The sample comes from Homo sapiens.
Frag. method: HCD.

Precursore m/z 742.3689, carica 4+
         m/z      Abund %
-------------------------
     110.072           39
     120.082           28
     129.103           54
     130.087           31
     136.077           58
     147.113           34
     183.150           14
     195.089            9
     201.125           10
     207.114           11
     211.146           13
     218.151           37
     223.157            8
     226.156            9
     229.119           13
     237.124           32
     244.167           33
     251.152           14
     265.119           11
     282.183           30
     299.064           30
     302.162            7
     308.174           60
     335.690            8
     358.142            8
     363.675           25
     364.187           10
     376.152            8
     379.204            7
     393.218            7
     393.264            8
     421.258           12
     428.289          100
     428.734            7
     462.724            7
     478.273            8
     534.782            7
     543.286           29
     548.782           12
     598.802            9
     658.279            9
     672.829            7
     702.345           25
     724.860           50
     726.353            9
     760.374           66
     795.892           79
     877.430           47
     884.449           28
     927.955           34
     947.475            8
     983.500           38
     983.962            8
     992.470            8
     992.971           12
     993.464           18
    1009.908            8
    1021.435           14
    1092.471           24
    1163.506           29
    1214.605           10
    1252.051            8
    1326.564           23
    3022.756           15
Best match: [Acetyl]-DLALRC[Carbamidomethyl]LVETYAASFEERNEEPLAK
Match probability: 90%
Molecular formula: C129H204N34O44S | Intensity explained: 58% | Cleavages seen: 11 of 24 | Measured neutral mass: 2965.446 Da
Peak labels: immonium F 120.082, y1-H2O 129.103, y1-NH3 130.087, immonium Y 136.077, y1 147.113, internal PL-CO 183.150, y2-NH3 201.125, internal PL 211.146, y2 218.151, internal VE 229.119, internal TY-CO 237.124, internal TY 265.119, internal PLA 282.183, y4 428.289, y9++ 543.286, b10-NH3++ 598.802, y11-NH3++ 672.829, y12++ 724.860, y13++ 760.374, y14++ 795.892, y15++ 877.430, y16++ 927.955, y17-NH3++ 983.962, y17++ 992.470, y17++ iso1 992.971, y10 1214.605